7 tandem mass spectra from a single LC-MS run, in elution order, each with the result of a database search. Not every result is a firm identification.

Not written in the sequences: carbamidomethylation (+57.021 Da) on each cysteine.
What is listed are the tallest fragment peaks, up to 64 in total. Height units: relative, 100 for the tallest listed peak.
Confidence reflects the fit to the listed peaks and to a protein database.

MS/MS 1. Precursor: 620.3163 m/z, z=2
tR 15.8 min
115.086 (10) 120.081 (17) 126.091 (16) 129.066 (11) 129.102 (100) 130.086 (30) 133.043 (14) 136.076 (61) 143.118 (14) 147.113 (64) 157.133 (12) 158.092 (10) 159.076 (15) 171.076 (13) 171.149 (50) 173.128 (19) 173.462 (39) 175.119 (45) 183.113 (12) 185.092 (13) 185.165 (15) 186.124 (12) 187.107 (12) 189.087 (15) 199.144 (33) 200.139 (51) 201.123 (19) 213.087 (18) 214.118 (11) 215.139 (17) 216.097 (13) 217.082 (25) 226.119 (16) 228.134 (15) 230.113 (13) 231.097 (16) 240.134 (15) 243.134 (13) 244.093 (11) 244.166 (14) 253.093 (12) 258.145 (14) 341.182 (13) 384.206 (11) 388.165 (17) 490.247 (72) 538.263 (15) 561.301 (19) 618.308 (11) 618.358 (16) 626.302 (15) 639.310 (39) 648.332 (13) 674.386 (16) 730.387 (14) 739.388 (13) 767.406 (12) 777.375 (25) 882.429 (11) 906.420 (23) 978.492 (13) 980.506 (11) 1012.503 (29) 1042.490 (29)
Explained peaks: y1 = 147.113 | y7 = 626.302 | y8 = 739.388 | y10 = 1012.503 | b2 = 228.134 | b3 = 388.165 | y1-H2O = 129.102 | y1-NH3 = 130.086 | y2-H2O = 186.124 | y2-NH3 = 187.107 | b11-H2O 2+ = 538.263 | a2 = 200.139 | imm. C(cam) = 133.043
Leading candidate: NICLLGHGGNGK
How sure: good, 90%
Modified residues: only the fixed ones | Precursor neutral mass: 1238.618 Da | Residues whose order the peaks leave open: N1-I2, G6-G11

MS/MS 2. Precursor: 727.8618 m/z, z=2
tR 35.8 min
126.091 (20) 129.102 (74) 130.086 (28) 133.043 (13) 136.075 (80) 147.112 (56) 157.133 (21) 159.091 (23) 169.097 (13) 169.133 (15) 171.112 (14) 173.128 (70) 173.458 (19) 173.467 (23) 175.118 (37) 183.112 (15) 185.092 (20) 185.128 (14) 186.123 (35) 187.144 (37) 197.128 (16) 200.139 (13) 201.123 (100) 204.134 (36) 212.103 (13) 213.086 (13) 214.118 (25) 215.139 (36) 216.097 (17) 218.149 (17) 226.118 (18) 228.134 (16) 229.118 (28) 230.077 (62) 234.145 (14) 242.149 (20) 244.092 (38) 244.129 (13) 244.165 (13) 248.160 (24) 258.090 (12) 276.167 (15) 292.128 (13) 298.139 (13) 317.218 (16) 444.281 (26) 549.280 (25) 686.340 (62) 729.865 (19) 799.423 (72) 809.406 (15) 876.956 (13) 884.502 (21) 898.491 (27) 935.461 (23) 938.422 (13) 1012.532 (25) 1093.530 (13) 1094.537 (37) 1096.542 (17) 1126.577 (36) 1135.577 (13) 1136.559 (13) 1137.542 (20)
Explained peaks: y1 = 175.118 | y2 = 276.167 | y4 = 549.280 | y5 = 686.340 | y6 = 799.423 | y7 = 898.491 | y8 = 1012.532 | y9 = 1126.577 | b2 = 230.077 | imm. C(cam) = 133.043
Leading candidate: DNVNNVIHCITR
How sure: firm, 99%
Modified residues: only the fixed ones | Precursor neutral mass: 1453.709 Da | Residues whose order the peaks leave open: D1-N2, C9-I10

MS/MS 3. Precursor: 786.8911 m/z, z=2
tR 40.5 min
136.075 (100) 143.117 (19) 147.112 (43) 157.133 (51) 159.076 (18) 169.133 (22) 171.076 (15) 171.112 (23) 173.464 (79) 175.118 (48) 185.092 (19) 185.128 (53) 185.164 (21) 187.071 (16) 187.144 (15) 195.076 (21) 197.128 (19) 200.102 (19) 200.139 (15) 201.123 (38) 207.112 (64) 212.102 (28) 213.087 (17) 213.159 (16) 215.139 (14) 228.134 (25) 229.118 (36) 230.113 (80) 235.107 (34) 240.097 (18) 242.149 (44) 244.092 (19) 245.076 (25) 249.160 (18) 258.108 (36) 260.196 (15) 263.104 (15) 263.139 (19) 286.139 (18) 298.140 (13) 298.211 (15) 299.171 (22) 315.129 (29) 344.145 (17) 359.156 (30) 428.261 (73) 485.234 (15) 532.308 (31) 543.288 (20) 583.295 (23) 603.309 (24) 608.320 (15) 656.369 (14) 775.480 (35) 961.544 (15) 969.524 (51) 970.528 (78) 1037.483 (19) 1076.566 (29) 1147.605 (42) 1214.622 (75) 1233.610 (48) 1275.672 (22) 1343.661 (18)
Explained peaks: y1 = 147.112 | y5 = 532.308 | y11 = 1214.622 | y12 = 1343.661 | b2 = 230.113 | b3 = 359.156 | b2-H2O = 212.102 | b2-NH3 = 213.087
Leading candidate: TQEPDDELISQAVK
How sure: good, 90%
Modified residues: none | Precursor neutral mass: 1571.768 Da | Residues whose order the peaks leave open: T1-Q2, P4-I9, S10-V13

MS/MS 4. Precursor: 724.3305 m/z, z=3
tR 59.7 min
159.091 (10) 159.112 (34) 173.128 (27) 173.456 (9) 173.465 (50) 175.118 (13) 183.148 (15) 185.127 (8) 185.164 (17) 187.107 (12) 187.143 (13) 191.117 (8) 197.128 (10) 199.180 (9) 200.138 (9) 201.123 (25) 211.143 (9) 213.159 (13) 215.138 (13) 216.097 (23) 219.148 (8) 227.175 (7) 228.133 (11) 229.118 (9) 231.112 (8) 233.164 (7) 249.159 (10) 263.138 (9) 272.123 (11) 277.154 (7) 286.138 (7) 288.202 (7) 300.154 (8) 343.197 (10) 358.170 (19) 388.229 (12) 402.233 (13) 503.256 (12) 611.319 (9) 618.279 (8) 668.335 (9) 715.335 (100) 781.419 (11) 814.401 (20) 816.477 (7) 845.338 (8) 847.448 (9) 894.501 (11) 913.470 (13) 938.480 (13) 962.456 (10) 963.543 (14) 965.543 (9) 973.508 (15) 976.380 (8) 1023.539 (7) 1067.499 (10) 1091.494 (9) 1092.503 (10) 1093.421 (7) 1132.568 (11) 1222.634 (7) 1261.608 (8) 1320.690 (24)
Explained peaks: y1 = 175.118 | y4 = 388.229 | y5 = 503.256 | y6 = 618.279 | y7 = 715.335 | y7 2+ = 358.170 | y8 = 814.401 | y9 = 913.470 | b2 = 201.123 | b10-H2O = 1093.421 | a2 = 173.128 | int. DVG = 272.123
Leading candidate: SLSDEEGYETFVVPDDVGGR
How sure: good, 90%
Modified residues: none | Precursor neutral mass: 2169.970 Da | Residues whose order the peaks leave open: S1-L2, S3-F11, V17-G19

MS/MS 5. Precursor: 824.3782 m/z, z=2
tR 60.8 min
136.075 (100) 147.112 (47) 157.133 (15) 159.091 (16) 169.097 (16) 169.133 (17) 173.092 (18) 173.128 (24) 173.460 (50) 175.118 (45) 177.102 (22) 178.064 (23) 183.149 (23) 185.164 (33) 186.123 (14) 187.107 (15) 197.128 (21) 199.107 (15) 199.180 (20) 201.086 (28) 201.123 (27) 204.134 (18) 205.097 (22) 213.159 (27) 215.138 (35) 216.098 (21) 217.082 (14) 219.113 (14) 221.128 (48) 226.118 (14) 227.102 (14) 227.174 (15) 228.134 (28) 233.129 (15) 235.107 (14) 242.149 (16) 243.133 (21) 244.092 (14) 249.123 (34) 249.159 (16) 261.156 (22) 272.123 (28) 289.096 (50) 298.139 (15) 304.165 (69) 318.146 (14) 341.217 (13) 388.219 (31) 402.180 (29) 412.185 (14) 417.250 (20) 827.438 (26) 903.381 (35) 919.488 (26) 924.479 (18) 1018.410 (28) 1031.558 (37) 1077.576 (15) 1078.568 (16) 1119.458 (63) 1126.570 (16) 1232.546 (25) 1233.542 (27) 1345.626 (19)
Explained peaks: y1 = 147.112 | y2 = 261.156 | b2 = 201.086 | b3 = 272.123 | a2 = 173.092 | imm. Y = 136.075
Leading candidate: AEAAQM(ox)LMQYFSNK
How sure: tentative, 60%
Runners-up: AEAAQMLM(ox)QYFSNK (speculative, 30%)
Too few site-determining ions to place the modification firmly.
Precursor neutral mass: 1646.742 Da

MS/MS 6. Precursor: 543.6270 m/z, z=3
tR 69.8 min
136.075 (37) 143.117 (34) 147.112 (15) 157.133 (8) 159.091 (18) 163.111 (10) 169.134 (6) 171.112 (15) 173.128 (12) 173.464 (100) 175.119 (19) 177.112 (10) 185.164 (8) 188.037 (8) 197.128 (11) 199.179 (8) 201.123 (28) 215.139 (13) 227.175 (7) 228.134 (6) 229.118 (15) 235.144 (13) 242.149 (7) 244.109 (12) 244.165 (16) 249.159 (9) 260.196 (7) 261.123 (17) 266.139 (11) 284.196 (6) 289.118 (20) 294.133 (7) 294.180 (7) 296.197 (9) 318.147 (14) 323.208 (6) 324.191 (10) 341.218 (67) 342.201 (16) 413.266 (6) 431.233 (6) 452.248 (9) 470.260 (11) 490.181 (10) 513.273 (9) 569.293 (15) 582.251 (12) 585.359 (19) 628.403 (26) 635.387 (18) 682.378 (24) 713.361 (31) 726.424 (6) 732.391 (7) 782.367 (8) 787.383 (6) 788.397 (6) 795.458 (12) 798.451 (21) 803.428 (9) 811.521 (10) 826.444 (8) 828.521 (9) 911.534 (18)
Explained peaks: y1 = 147.112 | y2 = 244.165 | y3 2+ = 171.112 | y4 = 470.260 | y6 = 713.361 | y7 = 826.444 | b2 = 242.149 | b3 = 341.218 | b6 = 732.391 | b7 = 803.428 | y4-H2O = 452.248 | b3-H2O = 323.208 | b3-NH3 = 324.191 | imm. Y = 136.075 | imm. W = 159.091
Leading candidate: QLVVYEALGWEPPK
How sure: firm, 99%
Modified residues: none | Precursor neutral mass: 1627.859 Da | Residues whose order the peaks leave open: Q1-L2, V4-E6, G9-W10

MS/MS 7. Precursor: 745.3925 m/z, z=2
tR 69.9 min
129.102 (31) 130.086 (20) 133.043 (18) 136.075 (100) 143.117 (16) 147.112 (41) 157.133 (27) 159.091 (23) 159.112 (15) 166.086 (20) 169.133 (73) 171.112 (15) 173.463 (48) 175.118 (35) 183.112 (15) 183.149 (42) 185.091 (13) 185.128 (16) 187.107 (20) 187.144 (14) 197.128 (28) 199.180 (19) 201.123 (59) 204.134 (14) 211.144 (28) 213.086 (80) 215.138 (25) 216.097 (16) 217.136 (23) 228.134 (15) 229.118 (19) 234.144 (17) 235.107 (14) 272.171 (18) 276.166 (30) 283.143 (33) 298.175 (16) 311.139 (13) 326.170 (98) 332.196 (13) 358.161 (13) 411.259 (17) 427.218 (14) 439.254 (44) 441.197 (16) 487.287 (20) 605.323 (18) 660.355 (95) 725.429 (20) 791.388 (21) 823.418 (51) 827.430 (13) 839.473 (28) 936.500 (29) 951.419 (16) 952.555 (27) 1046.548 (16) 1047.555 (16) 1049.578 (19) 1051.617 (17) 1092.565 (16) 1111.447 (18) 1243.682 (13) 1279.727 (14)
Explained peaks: y1 = 147.112 | y2 = 234.144 | y6 = 660.355 | y7 = 823.418 | y8 = 936.500 | y9 = 1049.578 | b2 = 229.118 | b3 = 326.170 | b4 = 441.197 | y1-H2O = 129.102 | y1-NH3 = 130.086 | a2 = 201.123 | a3 = 298.175 | int. PTLD = 427.218 | int. LPDI = 439.254 | int. ILYP = 487.287 | imm. Y = 136.075
Leading candidate: DLPDILYPTLDSK
How sure: firm, 99%
Modified residues: none | Precursor neutral mass: 1488.770 Da | Residues whose order the peaks leave open: D1-L2, P8-D11

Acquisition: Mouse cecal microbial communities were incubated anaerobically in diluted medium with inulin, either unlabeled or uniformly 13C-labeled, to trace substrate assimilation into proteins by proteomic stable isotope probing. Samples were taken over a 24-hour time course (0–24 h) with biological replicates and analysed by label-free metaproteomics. Peptides were produced with trypsin as the protease. The mass spectrometer used was Orbitrap Fusion, with HCD as the fragmentation method.